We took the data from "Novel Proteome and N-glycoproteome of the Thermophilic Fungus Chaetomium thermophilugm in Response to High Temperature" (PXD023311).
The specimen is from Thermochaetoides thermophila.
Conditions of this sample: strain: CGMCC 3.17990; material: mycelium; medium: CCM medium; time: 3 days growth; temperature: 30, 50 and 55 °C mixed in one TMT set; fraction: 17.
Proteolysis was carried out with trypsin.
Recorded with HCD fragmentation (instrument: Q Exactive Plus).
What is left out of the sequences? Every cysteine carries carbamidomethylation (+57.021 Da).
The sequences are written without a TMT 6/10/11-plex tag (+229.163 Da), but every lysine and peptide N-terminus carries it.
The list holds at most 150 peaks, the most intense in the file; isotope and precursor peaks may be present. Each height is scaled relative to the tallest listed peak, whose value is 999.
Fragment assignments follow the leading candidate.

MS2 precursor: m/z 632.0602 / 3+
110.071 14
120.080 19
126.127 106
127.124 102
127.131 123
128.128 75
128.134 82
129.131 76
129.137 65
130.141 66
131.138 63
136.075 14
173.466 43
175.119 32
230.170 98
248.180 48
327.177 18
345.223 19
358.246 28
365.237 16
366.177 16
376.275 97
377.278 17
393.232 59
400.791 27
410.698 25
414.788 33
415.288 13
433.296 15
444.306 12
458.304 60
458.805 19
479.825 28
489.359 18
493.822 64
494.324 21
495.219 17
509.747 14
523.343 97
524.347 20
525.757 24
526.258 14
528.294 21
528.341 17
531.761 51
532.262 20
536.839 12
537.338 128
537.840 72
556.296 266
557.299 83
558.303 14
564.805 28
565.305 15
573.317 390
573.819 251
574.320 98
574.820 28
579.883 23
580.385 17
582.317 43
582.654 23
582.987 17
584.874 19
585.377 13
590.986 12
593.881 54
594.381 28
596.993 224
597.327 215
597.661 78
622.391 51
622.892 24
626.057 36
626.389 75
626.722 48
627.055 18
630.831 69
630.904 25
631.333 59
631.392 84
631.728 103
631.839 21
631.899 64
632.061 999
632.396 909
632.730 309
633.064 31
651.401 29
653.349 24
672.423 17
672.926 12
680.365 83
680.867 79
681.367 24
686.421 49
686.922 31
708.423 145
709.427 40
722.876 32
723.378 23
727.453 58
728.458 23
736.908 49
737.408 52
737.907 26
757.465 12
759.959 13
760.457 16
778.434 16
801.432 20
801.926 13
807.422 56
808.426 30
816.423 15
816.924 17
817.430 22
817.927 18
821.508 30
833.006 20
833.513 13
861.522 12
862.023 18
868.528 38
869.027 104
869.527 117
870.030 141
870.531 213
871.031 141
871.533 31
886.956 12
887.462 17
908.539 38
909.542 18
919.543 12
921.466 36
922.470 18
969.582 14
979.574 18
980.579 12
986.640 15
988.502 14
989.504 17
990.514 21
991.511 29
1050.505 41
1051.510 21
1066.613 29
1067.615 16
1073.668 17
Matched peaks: 376.275 (y1+), 523.343 (y2+), 651.401 (y3+), 708.423 (y4+), 821.508 (y5+), 908.539 (y6+), 979.574 (y7+), 1066.613 (y8+), 358.246 (b2++), 414.788 (b3++), 458.304 (b4++), 986.640 (b5+), 493.822 (b5++), 1073.668 (b6+), 537.338 (b6++), 593.881 (b7++), 622.391 (b8++), 686.421 (b9++), 759.959 (b10++), 584.874 (b7-H2O++), 626.057 (prec-H2O+++), 626.389 (prec-NH3+++), 632.061 (prec+++), 120.080 (immonium F), 230.170 (tag ion), 126.127 (reporter), 127.124 (reporter), 127.131 (reporter), 128.128 (reporter), 128.134 (reporter), 129.131 (reporter), 129.137 (reporter), 130.141 (reporter), 131.138 (reporter), 377.278 (y1+ isotope), 415.288 (b3++ isotope), 458.805 (b4++ isotope), 494.324 (b5++ isotope), 524.347 (y2+ isotope), 537.840 (b6++ isotope), 585.377 (b7-H2O++ isotope), 594.381 (b7++ isotope), 622.892 (b8++ isotope), 626.722 (prec-NH3+++ isotope), 627.055 (prec-NH3+++ 2nd isotope), 632.396 (prec+++ isotope), 632.730 (prec+++ 2nd isotope), 633.064 (prec+++ 3rd isotope), 686.922 (b9++ isotope), 709.427 (y4+ isotope), 760.457 (b10++ isotope), 909.542 (y6+ isotope), 980.579 (y7+ isotope), 1067.615 (y8+ isotope)
Match: KQLSASLGQFK
ID confidence: 99%
Precursor error: -3.6 ppm
Intensity explained: 50%
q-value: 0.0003
Source protein: A-kinase anchor protein 7-like phosphoesterase domain-containing protein (CTHT_0013710, G0S1I4)
Location: 64-74
Likely also present: YYPPGNELVDPNRECIK [z=4] - 489.359 (y2+), 556.296 (b2+), 653.349 (b3+), 778.434 (y4+), 807.422 (b5+), 921.466 (b6+), 1050.505 (b7+)